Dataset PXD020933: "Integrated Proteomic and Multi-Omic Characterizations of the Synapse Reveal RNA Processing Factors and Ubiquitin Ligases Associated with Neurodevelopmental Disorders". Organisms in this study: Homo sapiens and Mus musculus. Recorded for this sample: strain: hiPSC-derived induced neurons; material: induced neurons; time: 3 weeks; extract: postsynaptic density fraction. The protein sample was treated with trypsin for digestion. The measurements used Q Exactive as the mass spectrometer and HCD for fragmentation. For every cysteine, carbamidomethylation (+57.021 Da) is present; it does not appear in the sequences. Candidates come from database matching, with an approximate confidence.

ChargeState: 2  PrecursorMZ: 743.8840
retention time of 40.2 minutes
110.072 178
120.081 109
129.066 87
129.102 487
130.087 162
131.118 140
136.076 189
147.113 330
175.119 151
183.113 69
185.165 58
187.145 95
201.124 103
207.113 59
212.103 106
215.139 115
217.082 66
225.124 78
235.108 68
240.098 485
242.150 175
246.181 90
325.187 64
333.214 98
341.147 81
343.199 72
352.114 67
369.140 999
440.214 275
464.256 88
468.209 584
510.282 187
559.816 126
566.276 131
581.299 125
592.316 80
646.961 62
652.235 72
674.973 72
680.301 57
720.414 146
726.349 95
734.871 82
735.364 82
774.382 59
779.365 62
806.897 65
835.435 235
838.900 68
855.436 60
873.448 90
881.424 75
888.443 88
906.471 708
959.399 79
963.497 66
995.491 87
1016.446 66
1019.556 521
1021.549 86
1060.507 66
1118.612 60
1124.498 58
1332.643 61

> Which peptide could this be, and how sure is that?
(-17.03)-QQEVIADKQMSVK
Confidence in the match: 99%

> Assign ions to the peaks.
mz,ion
147.113,y1
246.181,y2
333.214,y3
464.256,y4
592.316,y5
720.414,y6
835.435,y7
906.471,y8
1019.556,y9
510.282,y9++
559.816,y10++
240.098,b2
369.140,b3
468.209,b4
581.299,b5
129.102,y1-H2O
130.087,y1-NH3
352.114,b3-NH3
212.103,a2
341.147,a3
440.214,a4
734.871,prec-H2O++
735.364,prec-NH3++

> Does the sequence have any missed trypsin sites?
Missed after K8; count 1.

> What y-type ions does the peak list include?
y1, y2, y3, y4, y5, y6, y7, y8, y9 and y10.

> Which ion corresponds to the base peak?
At m/z 369.140 the ion is b3, which denotes the first 3 residues (QQE), charge 1+.